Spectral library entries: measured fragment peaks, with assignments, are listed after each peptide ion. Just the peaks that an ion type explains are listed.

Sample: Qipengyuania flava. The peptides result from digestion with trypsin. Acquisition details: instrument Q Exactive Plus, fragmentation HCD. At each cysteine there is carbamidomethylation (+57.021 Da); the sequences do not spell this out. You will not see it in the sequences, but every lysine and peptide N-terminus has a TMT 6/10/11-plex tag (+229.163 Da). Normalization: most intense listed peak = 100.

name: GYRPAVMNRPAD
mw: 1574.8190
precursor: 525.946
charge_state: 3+
peak_list:
  - mz: 230.170
    intensity: 100
    label: "whole tag"
  - mz: 112.087
    intensity: 31
    label: "imm. R-NH3"
  - mz: 703.316
    intensity: 30
    label: "y6"
  - mz: 629.340
    intensity: 29
    label: "b9-NH3(2+)"
  - mz: 136.075
    intensity: 26
    label: "imm. Y"
  - mz: 303.682
    intensity: 24
    label: "b3(2+)"
  - mz: 589.328
    intensity: 24
    label: "b3-NH3"
  - mz: 970.487
    intensity: 21
    label: "y9"
  - mz: 450.252
    intensity: 16
    label: "b2"
  - mz: 802.379
    intensity: 15
    label: "y7"
  - mz: 559.796
    intensity: 15
    label: "b8(2+)"
  - mz: 302.133
    intensity: 15
    label: "y3"
Estimated confidence: 0.99

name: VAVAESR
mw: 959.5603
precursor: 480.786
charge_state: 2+
peak_list:
  - mz: 230.170
    intensity: 100
    label: "whole tag"
  - mz: 262.150
    intensity: 99
    label: "y2"
  - mz: 175.119
    intensity: 84
    label: "y1"
  - mz: 699.416
    intensity: 51
    label: "b5"
  - mz: 158.092
    intensity: 31
    label: "y1-NH3"
  - mz: 400.275
    intensity: 30
    label: "b2"
  - mz: 499.344
    intensity: 29
    label: "b3"
  - mz: 632.333
    intensity: 29
    label: "y6"
  - mz: 570.378
    intensity: 27
    label: "b4"
  - mz: 329.238
    intensity: 24
    label: "b1"
  - mz: 245.124
    intensity: 13
    label: "y2-NH3"
  - mz: 301.244
    intensity: 12
    label: "a1"
  - mz: 671.428
    intensity: 12
    label: "a5"
  - mz: 471.780
    intensity: 12
    label: "parent-H2O(2+)"
  - mz: 112.087
    intensity: 10
    label: "imm. R-NH3"
  - mz: 102.055
    intensity: 8
    label: "imm. E"
  - mz: 471.351
    intensity: 8
    label: "a3"
Estimated confidence: 0.99